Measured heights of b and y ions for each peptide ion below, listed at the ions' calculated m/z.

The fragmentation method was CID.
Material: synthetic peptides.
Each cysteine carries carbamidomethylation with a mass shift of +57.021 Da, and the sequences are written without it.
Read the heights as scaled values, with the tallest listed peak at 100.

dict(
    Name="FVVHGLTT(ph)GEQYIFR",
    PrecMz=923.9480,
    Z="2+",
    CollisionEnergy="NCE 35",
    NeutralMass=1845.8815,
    data=[(322.187,12,"y(2)"),(346.213,4,"b(3)"),(435.271,14,"y(3)"),(456.732,4,"y(7)^2"),(483.271,37,"b(4)"),(496.734,4,"b(9)^2"),(540.293,15,"b(5)"),(547.239,3,"y(8)^2"),(561.255,6,"b(10)^2"),(598.335,30,"y(4)"),(625.284,22,"b(11)^2"),(653.377,73,"b(6)"),(654.305,23,"y(10)^2"),(682.816,7,"y(11)^2"),(706.816,4,"b(12)^2"),(726.393,45,"y(5)"),(751.345,100,"y(12)^2"),(754.425,16,"b(7)"),(763.358,4,"b(13)^2"),(800.880,47,"y(13)^2"),(836.892,5,"b(14)^2"),(850.414,12,"y(14)^2"),(855.436,20,"y(6)"),(912.457,87,"y(7)"),(935.439,3,"b(8)"),(992.460,2,"b(9)"),(1093.471,10,"y(8)"),(1121.503,20,"b(10)"),(1194.519,28,"y(9)"),(1249.561,19,"b(11)"),(1307.603,8,"y(10)"),(1364.625,50,"y(11)"),(1412.625,8,"b(12)"),(1501.683,7,"y(12)"),(1525.709,9,"b(13)"),(1600.752,2,"y(13)"),(1672.777,6,"b(14)")]
)

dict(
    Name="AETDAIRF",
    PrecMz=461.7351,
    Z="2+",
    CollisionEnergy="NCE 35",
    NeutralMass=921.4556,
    data=[(166.086,10,"y(1)"),(201.087,40,"b(2)"),(302.135,10,"b(3)"),(322.187,28,"y(2)"),(361.695,11,"y(6)^2"),(379.196,19,"b(7)^2"),(417.162,9,"b(4)"),(426.217,3,"y(7)^2"),(435.271,20,"y(3)"),(488.199,11,"b(5)"),(506.309,14,"y(4)"),(601.283,14,"b(6)"),(621.336,21,"y(5)"),(722.383,100,"y(6)"),(757.384,23,"b(7)")]
)

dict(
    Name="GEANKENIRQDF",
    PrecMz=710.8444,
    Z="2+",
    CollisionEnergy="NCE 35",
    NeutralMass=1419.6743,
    data=[(258.108,3,"b(3)"),(372.151,5,"b(4)"),(409.172,3,"y(3)"),(500.246,10,"b(5)"),(506.762,5,"b(9)^2"),(525.272,17,"y(8)^2"),(565.273,55,"y(4)"),(570.791,7,"b(10)^2"),(582.294,25,"y(9)^2"),(617.812,81,"y(10)^2"),(628.305,100,"b(11)^2"),(629.289,86,"b(6)"),(678.357,19,"y(5)"),(682.334,4,"y(11)^2"),(743.332,6,"b(7)"),(792.400,64,"y(6)"),(856.416,17,"b(8)"),(921.442,87,"y(7)"),(1012.517,13,"b(9)"),(1049.537,21,"y(8)"),(1163.580,6,"y(9)"),(1234.617,4,"y(10)")]
)

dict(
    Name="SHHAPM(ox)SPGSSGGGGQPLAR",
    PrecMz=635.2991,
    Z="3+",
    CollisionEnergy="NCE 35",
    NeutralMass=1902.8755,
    data=[(225.098,8,"b(2)"),(228.650,1,"y(4)^2"),(246.156,5,"y(2)"),(339.145,3,"b(6)^2"),(359.240,2,"y(3)"),(362.157,7,"b(3)"),(378.212,2,"y(8)^2"),(382.661,8,"b(7)^2"),(406.722,7,"y(9)^2"),(431.187,7,"b(8)^2"),(433.194,23,"b(4)"),(450.238,12,"y(10)^2"),(456.293,71,"y(4)"),(459.698,19,"b(9)^2"),(493.754,3,"y(11)^2"),(503.214,28,"b(10)^2"),(522.265,4,"y(12)^2"),(530.247,3,"b(5)"),(546.730,42,"b(11)^2"),(570.791,100,"y(13)^2"),(575.241,36,"b(12)^2"),(584.352,9,"y(5)"),(603.751,31,"b(13)^2"),(614.307,67,"y(14)^2"),(641.373,13,"y(6)"),(660.773,12,"b(15)^2"),(677.282,16,"b(6)"),(687.825,2,"y(15)^2"),(698.394,27,"y(7)"),(724.802,76,"b(16)^2"),(736.352,47,"y(16)^2"),(755.416,46,"y(8)"),(764.314,27,"b(7)"),(771.870,16,"y(17)^2"),(773.329,5,"b(17)^2"),(812.437,72,"y(9)"),(829.871,6,"b(18)^2"),(840.400,19,"y(18)^2"),(861.367,3,"b(8)"),(865.389,14,"b(19)^2"),(899.469,27,"y(10)"),(918.389,9,"b(9)"),(986.501,8,"y(11)"),(1005.421,4,"b(10)"),(1043.523,7,"y(12)"),(1092.453,2,"b(11)"),(1140.576,4,"y(13)"),(1149.474,2,"b(12)"),(1227.608,2,"y(14)")]
)

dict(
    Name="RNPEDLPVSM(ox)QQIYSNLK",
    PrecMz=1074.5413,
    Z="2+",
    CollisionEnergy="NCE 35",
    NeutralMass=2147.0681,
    data=[(461.272,5,"y(4)"),(612.274,100,"b(5)"),(624.335,15,"y(5)"),(725.358,40,"b(6)"),(737.419,5,"y(6)"),(921.479,25,"b(8)"),(993.536,5,"y(8)"),(1001.489,20,"b(17)^2"),(1008.511,10,"b(9)"),(1227.604,10,"y(10)"),(1411.663,5,"b(12)"),(1423.725,25,"y(12)"),(1524.748,20,"b(13)"),(1536.809,65,"y(13)"),(1687.811,10,"b(14)")]
)

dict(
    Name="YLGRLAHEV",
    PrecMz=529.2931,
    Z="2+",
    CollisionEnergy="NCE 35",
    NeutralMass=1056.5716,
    data=[(247.129,2,"y(2)"),(277.155,3,"b(2)"),(302.184,1,"b(5)^2"),(384.188,7,"y(3)"),(391.219,3,"y(7)^2"),(406.232,20,"b(7)^2"),(447.761,6,"y(8)^2"),(455.225,4,"y(4)"),(470.754,100,"b(8)^2"),(490.277,4,"b(4)"),(568.309,2,"y(5)"),(603.361,3,"b(5)"),(674.398,12,"b(6)"),(781.432,17,"y(7)"),(811.457,18,"b(7)"),(894.516,1,"y(8)"),(940.500,1,"b(8)")]
)

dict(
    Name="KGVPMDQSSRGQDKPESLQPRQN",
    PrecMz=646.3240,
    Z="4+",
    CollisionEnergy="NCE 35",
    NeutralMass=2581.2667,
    data=[(285.192,3,"b(3)"),(514.273,14,"y(4)"),(534.775,8,"y(9)^2"),(551.620,2,"y(14)^3"),(580.949,3,"b(16)^3"),(598.823,7,"y(10)^2"),(609.960,2,"b(17)^3"),(628.312,8,"b(6)"),(636.312,1,"b(12)^2"),(652.328,14,"y(17)^3"),(690.341,5,"b(19)^3"),(693.825,5,"b(13)^2"),(734.350,2,"y(19)^3"),(748.876,2,"y(13)^2"),(755.416,4,"y(6)"),(756.371,3,"b(7)"),(757.873,4,"b(14)^2"),(766.701,100,"y(20)^3"),(774.725,2,"b(21)^3"),(799.724,4,"y(21)^3"),(817.412,1,"b(22)^3"),(818.731,60,"y(22)^3"),(842.448,5,"y(7)"),(843.403,2,"b(8)"),(870.443,2,"y(15)^2"),(970.978,1,"b(18)^2"),(971.490,3,"y(8)"),(977.988,1,"y(17)^2"),(1035.502,2,"y(18)^2"),(1068.543,6,"y(9)"),(1149.548,1,"y(20)^2")]
)

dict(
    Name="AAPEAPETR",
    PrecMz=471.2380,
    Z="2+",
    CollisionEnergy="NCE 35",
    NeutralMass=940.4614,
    data=[(276.167,3,"y(2)"),(369.177,2,"b(4)"),(400.201,100,"y(7)^2"),(435.719,2,"y(8)^2"),(440.214,12,"b(5)"),(502.262,18,"y(4)"),(573.299,7,"y(5)"),(702.342,2,"y(6)"),(799.394,10,"y(7)")]
)

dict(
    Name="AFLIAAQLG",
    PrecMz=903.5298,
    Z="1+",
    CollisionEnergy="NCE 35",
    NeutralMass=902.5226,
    data=[(445.281,2,"b(4)"),(459.256,1,"y(5)"),(516.318,4,"b(5)"),(572.340,1,"y(6)"),(587.355,10,"b(6)"),(715.414,29,"b(7)"),(828.498,100,"b(8)")]
)

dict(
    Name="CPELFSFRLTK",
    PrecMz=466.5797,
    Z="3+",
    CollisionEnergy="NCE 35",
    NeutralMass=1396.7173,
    data=[(147.113,3,"y(1)"),(258.091,6,"b(2)"),(332.711,6,"y(5)^2"),(376.227,46,"y(6)^2"),(387.133,9,"b(3)"),(449.761,94,"y(7)^2"),(500.217,9,"b(4)"),(506.303,51,"y(8)^2"),(519.247,3,"b(8)^2"),(570.824,71,"y(9)^2"),(575.789,9,"b(9)^2"),(619.351,100,"y(10)^2"),(626.313,14,"b(10)^2"),(647.286,9,"b(5)"),(664.414,6,"y(5)"),(734.318,3,"b(6)"),(751.446,9,"y(6)")]
)

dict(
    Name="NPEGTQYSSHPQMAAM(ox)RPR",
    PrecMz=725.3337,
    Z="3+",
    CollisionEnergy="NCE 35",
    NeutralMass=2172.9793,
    data=[(323.676,10,"y(5)^2"),(341.146,5,"b(3)"),(398.167,3,"b(4)"),(488.744,1,"y(8)^2"),(499.215,1,"b(5)"),(537.271,11,"y(9)^2"),(551.233,2,"b(10)^2"),(599.760,1,"b(11)^2"),(605.800,10,"y(10)^2"),(627.273,7,"b(6)"),(649.316,37,"y(11)^2"),(663.789,1,"b(12)^2"),(692.832,36,"y(12)^2"),(717.382,11,"y(6)"),(774.364,46,"y(13)^2"),(838.393,23,"y(14)^2"),(877.369,2,"b(8)"),(888.917,23,"y(15)^2"),(917.428,100,"y(16)^2"),(951.915,2,"b(17)^2"),(964.401,1,"b(9)"),(981.949,24,"y(17)^2"),(1030.475,3,"y(18)^2"),(1101.460,3,"b(10)")]
)